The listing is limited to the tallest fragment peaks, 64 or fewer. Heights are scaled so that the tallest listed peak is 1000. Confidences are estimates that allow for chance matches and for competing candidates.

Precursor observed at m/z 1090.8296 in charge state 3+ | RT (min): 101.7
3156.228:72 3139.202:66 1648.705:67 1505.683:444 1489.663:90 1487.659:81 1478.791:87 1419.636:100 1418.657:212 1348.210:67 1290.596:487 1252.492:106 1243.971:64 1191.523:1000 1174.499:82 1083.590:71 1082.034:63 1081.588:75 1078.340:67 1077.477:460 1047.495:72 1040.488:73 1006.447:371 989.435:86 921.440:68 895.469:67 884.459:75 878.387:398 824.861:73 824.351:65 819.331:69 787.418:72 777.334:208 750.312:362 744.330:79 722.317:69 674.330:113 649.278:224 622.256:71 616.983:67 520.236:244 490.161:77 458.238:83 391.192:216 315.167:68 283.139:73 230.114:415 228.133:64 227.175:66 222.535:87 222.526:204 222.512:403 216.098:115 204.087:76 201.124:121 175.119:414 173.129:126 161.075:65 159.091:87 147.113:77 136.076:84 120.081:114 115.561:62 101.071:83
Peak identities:
| m/z | ion |
|---|---|
| 101.071 | immonium Q |
| 120.081 | immonium F |
| 159.091 | immonium W |
| 161.075 | a2+ |
| 173.129 | int. LS-CO |
| 175.119 | y1+ |
| 201.124 | int. LS |
| 216.098 | int. SQ |
| 228.133 | int. QV |
| 230.114 | int. QT |
| 315.167 | int. VSQ |
| 391.192 | y3+ |
| 490.161 | b5+ |
| 520.236 | y4+ |
| 649.278 | y5+ |
| 722.317 | a7+ |
| 744.330 | y13-H2O++ |
| 750.312 | b7+ |
| 777.334 | y6+ |
| 819.331 | b8-H2O+ |
| 878.387 | y7+ |
| 1006.447 | y8+ |
| 1077.477 | y9+ |
| 1174.499 | y10-NH3+ |
| 1191.523 | y10+ |
| 1252.492 | b11+ |
| 1290.596 | y11+ |
| 1418.657 | y12+ |
| 1487.659 | y13-H2O+ |
| 1505.683 | y13+ |
| 1648.705 | b15-NH3+ |
Assignment: GMGEDFLSWNDLQATVSQVNAQTQEETDR via the M+1 peak - fairly high
Modified residues: none
Calculated monoisotopic mass: 3268.4579 Da
Bond coverage: 15 of 28
Source protein: Ras GTPase-activating-like protein IQGAP3 (IQGAP3, Q86VI3)
Protein's organism: Homo sapiens
Measured neutral mass: 3269.467 Da (M+1 peak)
Residues the ladder does not order: G1-D5, F6-L7, S8-D11, L12-V16, T27-D28

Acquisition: The analysed material came from Homo sapiens. Conditions of this sample: material: bladder tissue; method: LC-MS/MS, Q Exactive HF. The sample was digested using trypsin. Acquired with HCD fragmentation.